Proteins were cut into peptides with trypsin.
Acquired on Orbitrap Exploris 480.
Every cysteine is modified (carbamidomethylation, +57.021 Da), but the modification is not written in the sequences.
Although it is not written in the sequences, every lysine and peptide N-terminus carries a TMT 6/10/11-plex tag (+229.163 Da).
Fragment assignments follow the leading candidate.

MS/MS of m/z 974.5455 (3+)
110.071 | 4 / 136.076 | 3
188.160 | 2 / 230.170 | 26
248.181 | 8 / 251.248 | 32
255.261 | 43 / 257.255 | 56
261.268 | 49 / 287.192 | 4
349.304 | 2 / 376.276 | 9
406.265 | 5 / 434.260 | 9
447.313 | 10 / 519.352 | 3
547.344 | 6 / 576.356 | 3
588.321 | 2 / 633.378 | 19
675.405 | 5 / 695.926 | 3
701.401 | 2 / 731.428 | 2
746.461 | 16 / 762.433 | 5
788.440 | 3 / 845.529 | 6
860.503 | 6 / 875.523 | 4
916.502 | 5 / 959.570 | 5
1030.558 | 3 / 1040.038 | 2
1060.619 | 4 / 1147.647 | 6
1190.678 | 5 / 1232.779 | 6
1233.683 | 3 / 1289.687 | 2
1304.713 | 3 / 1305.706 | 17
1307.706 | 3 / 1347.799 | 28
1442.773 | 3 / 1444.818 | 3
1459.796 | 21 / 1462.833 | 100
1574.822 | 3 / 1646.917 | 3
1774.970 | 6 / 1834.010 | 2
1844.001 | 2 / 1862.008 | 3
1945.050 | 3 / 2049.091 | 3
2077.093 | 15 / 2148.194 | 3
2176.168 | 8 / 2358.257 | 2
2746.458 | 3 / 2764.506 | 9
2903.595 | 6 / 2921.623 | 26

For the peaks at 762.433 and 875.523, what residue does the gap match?
It works out to 113.090, which fits leucine or isoleucine (L/I) (residue mass 113.084).

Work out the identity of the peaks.
tag ion 230.170, b1 287.192, y1 376.276, a2 406.265, b2 434.260, y2 447.313, a3 519.352, b3 547.344, y3 576.356, internal KDD 588.321, y4 633.378, b4 675.405, internal LKDD 701.401, y5 746.461, b5 762.433, y6 845.529, b6 875.523, y7 959.570, y8 1060.619, y9 1147.647, b7 1232.779, b8 1347.799, y12-NH3 1442.773, b9-H2O 1444.818, y12 1459.796, b9 1462.833, y13 1574.822, b11 1646.917, b12 1774.970, a13 1834.010, b13-H2O 1844.001, b13 1862.008, b14-H2O 1945.050, a15 2049.091, b15 2077.093, b16 2176.168, y18-NH3 2358.257, parent 2921.623

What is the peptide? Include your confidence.
GFIQSLKDDPSQSTNVLGEAK
Confidence: 0.99

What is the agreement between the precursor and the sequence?
+1.1 ppm, based on a calculated m/z of 974.5444.